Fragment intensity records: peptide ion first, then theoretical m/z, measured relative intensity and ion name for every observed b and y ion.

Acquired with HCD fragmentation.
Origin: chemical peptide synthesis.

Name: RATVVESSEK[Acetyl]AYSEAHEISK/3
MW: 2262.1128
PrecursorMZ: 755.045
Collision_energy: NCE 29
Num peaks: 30
147.113 31 y1
234.145 48 y2
307.169 4 y5²⁺
328.690 4 b6²⁺
347.229 16 y3
428.262 23 b4
450.725 14 y8²⁺
476.271 21 y4
527.330 44 b5
532.256 28 y9²⁺
565.296 19 b10²⁺
567.775 6 y10²⁺
600.815 6 b11²⁺
613.330 23 y5
652.828 19 y11²⁺
656.373 58 b6
684.367 32 y6
743.405 34 b7
813.410 26 y7
830.437 23 b8
894.432 16 b16²⁺
900.442 85 y8
958.953 23 b17²⁺
959.479 100 b9
1015.495 4 b18²⁺
1063.505 95 y9
1129.585 28 b10
1134.543 70 y10
1200.622 40 b11
1304.648 17 y11

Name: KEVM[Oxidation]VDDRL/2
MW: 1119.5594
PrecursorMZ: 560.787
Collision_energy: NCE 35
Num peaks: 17
132.102 5 y1
258.145 18 b2
288.203 49 y2
357.213 20 b3
382.684 4 y6²⁺
403.230 100 y3
432.218 5 y7²⁺
495.240 5 b8²⁺
504.249 68 b4
518.257 31 y4
603.317 3 b5
617.325 45 y5
718.344 19 b6
764.361 44 y6
833.371 8 b7
863.429 59 y7
992.472 41 y8

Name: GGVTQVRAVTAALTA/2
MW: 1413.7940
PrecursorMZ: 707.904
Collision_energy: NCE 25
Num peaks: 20
191.103 56 y2
304.187 12 y3
315.166 2 b4
375.224 4 y4
434.754 2 b9²⁺
443.225 2 b5
485.277 5 b10²⁺
520.796 28 b11²⁺
547.309 26 y6
556.315 100 b12²⁺
612.857 39 b13²⁺
663.380 68 b14²⁺
698.394 16 b7
769.432 4 b8
868.500 23 b9
873.515 4 y9
969.548 11 b10
1040.585 19 b11
1111.622 58 b12
1224.706 42 b13

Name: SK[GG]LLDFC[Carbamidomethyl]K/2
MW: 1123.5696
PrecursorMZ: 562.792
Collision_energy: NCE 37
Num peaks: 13
147.113 21 y1
307.143 88 y2
330.177 19 b2
443.261 21 b3
454.212 62 y3
519.276 2 y7²⁺
556.345 3 b4
569.239 59 y4
671.372 5 b5
682.323 69 y5
795.407 100 y6
818.441 2 b6
1037.545 2 y7